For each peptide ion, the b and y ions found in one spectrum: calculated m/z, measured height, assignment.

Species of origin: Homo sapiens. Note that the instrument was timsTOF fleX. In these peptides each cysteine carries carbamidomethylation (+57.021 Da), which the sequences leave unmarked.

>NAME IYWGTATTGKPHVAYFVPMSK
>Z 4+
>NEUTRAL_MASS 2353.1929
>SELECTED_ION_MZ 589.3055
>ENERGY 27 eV
Mass|abundance|ion
831.937|100.0|y15^2+
462.238|97.1|y4
917.980|97.1|y17^2+
1039.530|97.1|y19^2+
867.456|92.4|y16^2+
277.155|90.5|b2
1275.655|88.6|y11
946.988|82.9|b17^2+
946.490|81.9|y18^2+
781.413|77.1|y14^2+
657.336|72.4|b12^2+
561.307|61.9|y5
638.331|60.9|y11^2+
463.234|53.3|b3
871.438|53.3|y7
1460.772|44.8|y13
708.375|40.9|y6
1041.544|40.0|y9
942.475|31.4|y8

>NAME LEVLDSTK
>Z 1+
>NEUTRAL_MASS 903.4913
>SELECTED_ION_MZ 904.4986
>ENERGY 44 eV
Mass|abundance|ion
563.304|100.0|y5
450.219|95.6|y4
248.160|92.2|y2
662.372|75.5|y6
791.415|70.0|y7
758.393|64.5|b7

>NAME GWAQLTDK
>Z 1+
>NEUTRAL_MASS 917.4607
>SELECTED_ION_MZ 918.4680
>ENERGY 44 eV
Mass|abundance|ion
476.271|100.0|y4
244.108|81.6|b2
363.187|81.6|y3
443.204|78.6|b4
675.367|74.5|y6
556.288|65.3|b5
772.362|54.1|b7
604.330|53.1|y5